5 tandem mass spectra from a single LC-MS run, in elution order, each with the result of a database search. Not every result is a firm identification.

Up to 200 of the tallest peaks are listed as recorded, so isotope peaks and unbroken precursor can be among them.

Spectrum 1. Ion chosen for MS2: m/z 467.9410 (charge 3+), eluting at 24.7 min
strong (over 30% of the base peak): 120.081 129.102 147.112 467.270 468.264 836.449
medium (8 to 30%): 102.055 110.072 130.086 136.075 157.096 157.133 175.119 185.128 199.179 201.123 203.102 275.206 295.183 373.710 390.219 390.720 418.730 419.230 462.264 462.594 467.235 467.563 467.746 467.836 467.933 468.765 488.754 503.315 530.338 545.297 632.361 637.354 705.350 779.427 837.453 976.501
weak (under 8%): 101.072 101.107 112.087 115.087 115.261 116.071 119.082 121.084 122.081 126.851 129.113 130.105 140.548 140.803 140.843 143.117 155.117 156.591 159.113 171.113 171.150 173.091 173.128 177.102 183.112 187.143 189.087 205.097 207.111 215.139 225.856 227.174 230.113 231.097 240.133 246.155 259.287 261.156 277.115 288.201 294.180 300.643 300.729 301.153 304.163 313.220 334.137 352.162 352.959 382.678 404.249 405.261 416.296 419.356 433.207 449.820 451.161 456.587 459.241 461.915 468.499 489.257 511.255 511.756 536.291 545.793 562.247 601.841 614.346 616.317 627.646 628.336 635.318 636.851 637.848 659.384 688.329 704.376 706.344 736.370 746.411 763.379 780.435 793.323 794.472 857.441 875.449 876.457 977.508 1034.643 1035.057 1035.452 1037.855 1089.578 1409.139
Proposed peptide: KAILTESENKLR, probability 99%
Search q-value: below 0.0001
Labelled peaks:
  101.107 a1
  102.055 E immonium
  112.087 R-NH3 immonium
  129.113 R immonium
  175.119 y1
  183.112 b2-NH3
  288.201 y2
  313.220 b3
  373.710 y6 2+
  416.296 y3
  462.264 prec-NH3 3+
  488.754 y8 2+
  489.257 y8 2+ isotope
  530.338 y4
  536.291 y9-H2O 2+
  545.297 y9 2+
  601.841 y10 2+
  614.346 b11 2+
  637.354 y11 2+
  659.384 y5
  746.411 y6
  857.441 y7-H2O
  875.449 y7
  876.457 y7 isotope
  976.501 y8
  977.508 y8 isotope
  1089.578 y9
Further peaks fit a co-eluting peptide: VGFEVEKK (2+), giving y1 147.112, b2 157.096, y2 275.206, b3 304.163, y3 404.249, b4 433.207, y4 503.315, y5 632.361, y6 779.427, y7 836.449

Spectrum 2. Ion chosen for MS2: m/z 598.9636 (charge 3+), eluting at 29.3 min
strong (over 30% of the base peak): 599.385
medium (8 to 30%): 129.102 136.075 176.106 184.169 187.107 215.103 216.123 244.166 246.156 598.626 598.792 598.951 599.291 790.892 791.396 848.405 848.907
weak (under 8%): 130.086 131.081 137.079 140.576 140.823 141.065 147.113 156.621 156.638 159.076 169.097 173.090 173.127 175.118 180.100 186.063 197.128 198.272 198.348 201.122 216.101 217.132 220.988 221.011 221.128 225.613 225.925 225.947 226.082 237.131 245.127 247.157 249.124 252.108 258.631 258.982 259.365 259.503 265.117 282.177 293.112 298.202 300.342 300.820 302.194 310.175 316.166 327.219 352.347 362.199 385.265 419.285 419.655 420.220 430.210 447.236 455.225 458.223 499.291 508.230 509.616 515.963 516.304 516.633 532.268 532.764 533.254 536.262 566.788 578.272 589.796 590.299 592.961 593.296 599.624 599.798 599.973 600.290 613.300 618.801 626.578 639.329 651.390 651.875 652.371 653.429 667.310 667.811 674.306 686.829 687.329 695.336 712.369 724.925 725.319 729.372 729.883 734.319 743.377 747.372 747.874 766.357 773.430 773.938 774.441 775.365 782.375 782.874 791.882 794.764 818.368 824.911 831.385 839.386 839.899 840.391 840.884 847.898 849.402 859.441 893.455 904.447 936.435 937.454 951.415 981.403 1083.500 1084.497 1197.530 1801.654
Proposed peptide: VDSTDRVYFVNHNTK, probability 99%
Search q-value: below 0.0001
Labelled peaks:
  129.102 y1-H2O
  130.086 y1-NH3
  136.075 Y immonium
  137.079 Y immonium isotope
  147.113 y1
  173.090 y3-NH3 2+
  187.107 a2
  215.103 b2
  362.199 y3
  533.254 b9-H2O 2+
  592.961 prec-H2O 3+
  593.296 prec-H2O 3+ isotope
  613.300 y5
  639.329 y10 2+
  674.306 b6
  695.336 y6-NH3
  712.369 y6
  747.372 y12 2+
  747.874 y12 2+ isotope
  782.375 y13-NH3 2+
  782.874 y13-NH3 2+ isotope
  790.892 y13 2+
  791.396 y13 2+ isotope
  839.386 y14-H2O 2+
  839.899 y14-NH3 2+
  848.405 y14 2+
  848.907 y14 2+ isotope
  849.402 y14 2+ 2nd isotope
  859.441 y7
  936.435 b8
  1083.500 b9
  1084.497 b9 isotope

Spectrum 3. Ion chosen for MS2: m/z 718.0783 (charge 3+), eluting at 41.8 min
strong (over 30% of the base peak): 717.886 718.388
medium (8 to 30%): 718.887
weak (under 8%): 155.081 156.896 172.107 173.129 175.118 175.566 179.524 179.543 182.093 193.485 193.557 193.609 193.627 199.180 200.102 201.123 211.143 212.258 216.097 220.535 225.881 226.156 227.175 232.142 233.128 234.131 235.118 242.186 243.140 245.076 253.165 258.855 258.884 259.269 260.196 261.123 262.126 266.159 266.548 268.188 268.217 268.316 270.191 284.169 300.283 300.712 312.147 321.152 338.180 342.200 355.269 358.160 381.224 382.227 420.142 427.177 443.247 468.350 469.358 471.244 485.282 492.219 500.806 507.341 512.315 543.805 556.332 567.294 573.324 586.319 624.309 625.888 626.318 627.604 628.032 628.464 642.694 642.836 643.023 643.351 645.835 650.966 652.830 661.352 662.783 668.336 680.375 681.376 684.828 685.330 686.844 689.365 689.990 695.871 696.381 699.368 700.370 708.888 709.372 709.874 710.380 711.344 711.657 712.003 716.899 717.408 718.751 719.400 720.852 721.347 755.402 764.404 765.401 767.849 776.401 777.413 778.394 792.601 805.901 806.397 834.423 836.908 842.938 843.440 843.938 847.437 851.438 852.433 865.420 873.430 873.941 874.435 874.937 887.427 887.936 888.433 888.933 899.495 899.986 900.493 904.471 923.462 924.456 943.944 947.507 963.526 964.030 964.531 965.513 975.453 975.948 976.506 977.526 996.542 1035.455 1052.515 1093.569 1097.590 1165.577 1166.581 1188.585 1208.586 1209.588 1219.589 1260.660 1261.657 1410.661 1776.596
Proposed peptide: ILKLPKEEDSANLKPSELK, probability 90%
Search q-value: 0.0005
Labelled peaks:
  199.180 a2
  227.175 b2
  242.186 y2-H2O
  260.196 y2
  355.269 b3
  468.350 b4
  469.358 b4 isotope
  543.805 y10 2+
  573.324 y5
  661.352 b12-NH3 2+
  834.423 y15-NH3 2+
  842.938 y15 2+
  843.440 y15 2+ isotope
  843.938 y15 2+ 2nd isotope
  963.526 y17 2+
  964.030 y17 2+ isotope
  964.531 y17 2+ 2nd isotope

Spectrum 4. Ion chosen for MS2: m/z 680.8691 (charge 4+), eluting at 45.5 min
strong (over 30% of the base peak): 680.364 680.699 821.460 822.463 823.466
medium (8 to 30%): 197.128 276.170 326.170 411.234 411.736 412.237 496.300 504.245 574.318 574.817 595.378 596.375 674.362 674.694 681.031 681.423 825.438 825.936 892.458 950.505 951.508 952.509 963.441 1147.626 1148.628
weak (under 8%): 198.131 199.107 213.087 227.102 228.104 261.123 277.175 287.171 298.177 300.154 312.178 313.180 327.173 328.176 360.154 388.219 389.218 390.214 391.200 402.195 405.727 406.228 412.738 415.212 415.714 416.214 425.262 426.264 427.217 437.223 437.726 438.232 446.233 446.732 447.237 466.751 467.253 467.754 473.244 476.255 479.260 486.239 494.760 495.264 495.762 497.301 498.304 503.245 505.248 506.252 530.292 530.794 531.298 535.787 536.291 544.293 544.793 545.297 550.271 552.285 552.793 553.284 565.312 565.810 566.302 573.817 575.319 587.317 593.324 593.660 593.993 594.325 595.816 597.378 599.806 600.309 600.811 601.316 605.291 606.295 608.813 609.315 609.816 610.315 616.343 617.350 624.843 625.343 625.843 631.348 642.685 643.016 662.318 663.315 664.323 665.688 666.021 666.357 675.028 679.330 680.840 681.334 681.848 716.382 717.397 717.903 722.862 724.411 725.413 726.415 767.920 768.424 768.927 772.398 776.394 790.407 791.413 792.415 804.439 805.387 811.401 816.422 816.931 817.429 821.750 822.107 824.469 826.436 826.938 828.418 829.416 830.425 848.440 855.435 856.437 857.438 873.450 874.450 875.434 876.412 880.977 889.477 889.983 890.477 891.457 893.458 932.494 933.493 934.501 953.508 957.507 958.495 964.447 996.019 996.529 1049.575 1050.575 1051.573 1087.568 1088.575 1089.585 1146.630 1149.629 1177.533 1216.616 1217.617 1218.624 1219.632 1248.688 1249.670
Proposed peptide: NYIPSFVLHNLSSIWKPSFTNKK, probability 60% or something unlisted, probability 40%
Labelled peaks:
  391.200 b3
  411.234 y7 2+
  536.291 b9 2+
  616.343 y10-NH3 2+
  724.411 y6
  768.424 y13 2+
  768.927 y13 2+ isotope
  804.439 y7-NH3
  816.931 y14-NH3 2+
  817.429 y14-NH3 2+ isotope
  821.460 y7
  825.438 y14 2+
  825.936 y14 2+ isotope
  826.436 y14 2+ 2nd isotope
  826.938 y14 2+ 3rd isotope
  950.505 b16 2+
  1248.688 y10

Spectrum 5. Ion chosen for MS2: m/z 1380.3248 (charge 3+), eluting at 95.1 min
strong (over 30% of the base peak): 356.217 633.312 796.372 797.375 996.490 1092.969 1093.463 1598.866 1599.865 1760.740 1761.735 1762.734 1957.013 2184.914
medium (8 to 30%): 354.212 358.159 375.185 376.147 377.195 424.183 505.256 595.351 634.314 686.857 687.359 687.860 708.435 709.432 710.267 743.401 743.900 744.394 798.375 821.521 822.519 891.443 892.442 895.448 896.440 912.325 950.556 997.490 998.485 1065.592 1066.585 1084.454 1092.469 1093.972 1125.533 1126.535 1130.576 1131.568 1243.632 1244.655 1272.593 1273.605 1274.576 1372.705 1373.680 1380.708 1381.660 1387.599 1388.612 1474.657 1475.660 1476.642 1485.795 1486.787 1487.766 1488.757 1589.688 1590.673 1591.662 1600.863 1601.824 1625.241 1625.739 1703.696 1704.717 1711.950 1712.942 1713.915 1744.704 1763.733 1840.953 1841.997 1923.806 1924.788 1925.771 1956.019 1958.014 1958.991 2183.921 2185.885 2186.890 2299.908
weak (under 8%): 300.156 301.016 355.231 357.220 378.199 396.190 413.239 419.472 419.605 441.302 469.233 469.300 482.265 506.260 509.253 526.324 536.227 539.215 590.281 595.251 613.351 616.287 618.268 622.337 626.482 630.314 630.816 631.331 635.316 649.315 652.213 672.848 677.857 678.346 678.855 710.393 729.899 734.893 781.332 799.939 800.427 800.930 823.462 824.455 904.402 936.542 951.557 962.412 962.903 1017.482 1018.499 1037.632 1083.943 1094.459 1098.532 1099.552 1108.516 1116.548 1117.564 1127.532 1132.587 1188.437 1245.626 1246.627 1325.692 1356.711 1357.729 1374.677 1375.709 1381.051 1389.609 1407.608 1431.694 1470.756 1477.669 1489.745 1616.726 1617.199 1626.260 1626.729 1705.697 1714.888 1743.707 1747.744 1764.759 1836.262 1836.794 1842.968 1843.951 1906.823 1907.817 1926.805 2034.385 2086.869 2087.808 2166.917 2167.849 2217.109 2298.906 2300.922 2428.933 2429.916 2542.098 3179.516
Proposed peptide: IELLGSYDPQKQLIIEDPYYGNDSDFETVYQQCVR, probability 99%
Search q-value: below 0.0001
Labelled peaks:
  354.212 int(PQK)
  355.231 int(QLI)
  356.217 b3
  357.220 b3 isotope
  358.159 int(IED)
  376.147 int(YDP)
  377.195 y3
  378.199 y3 isotope
  413.239 int(ELLG)
  424.183 int(PYY)
  441.302 a4
  469.300 b4
  505.256 y4
  506.260 y4 isotope
  526.324 b5
  539.215 int(DPYY)
  595.251 int(PYYGN)
  595.351 b6-H2O
  613.351 b6
  616.287 y5-NH3
  633.312 y5
  634.314 y5 isotope
  635.316 y5 2nd isotope
  677.857 b12-H2O 2+
  678.346 b12-NH3 2+
  686.857 b12 2+
  687.359 b12 2+ isotope
  687.860 b12 2+ 2nd isotope
  708.435 int(PQKQLI)
  734.893 b13-NH3 2+
  743.401 b13 2+
  743.900 b13 2+ isotope
  796.372 y6
  797.375 y6 isotope
  798.375 y6 2nd isotope
  799.939 b14 2+
  891.443 b8
  892.442 b8 isotope
  895.448 y7
  962.412 y16 2+
  996.490 y8
  997.490 y8 isotope
  998.485 y8 2nd isotope
  1083.943 y18-NH3 2+
  1084.454 y18-NH3 2+ isotope
  1092.469 y18 2+
  1092.969 y18 2+ isotope
  1093.463 y18 2+ 2nd isotope
  1093.972 y18 2+ 3rd isotope
  1098.532 b10-H2O
  1108.516 y9-NH3
  1116.548 b10
  1125.533 y9
  1126.535 y9 isotope
  1127.532 y9 2nd isotope
  1244.655 b11
  1272.593 y10
  1273.605 y10 isotope
  1372.705 b12
  1474.657 y12
  1475.660 y12 isotope
  1485.795 b13
  1486.787 b13 isotope
  1589.688 y13
  1598.866 b14
  1599.865 b14 isotope
  1600.863 b14 2nd isotope
  1711.950 b15
  1712.942 b15 isotope
  1743.707 y15-NH3
  1744.704 y15-NH3 isotope
  1760.740 y15
  1761.735 y15 isotope
  1762.734 y15 2nd isotope
  1763.733 y15 3rd isotope
  1923.806 y16
  1956.019 b17
  1957.013 b17 isotope
  1958.014 b17 2nd isotope
  2086.869 y17
  2166.917 y18-NH3
  2183.921 y18
  2184.914 y18 isotope

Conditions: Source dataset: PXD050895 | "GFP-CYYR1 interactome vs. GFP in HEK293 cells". The sample was obtained from Homo sapiens. Sample conditions: strain: HEK293; material: cell lysate; extract: GFP-Trap affinity pull-down. Cleavage enzyme: trypsin. Instrument = Q Exactive HF-X; fragmentation = HCD.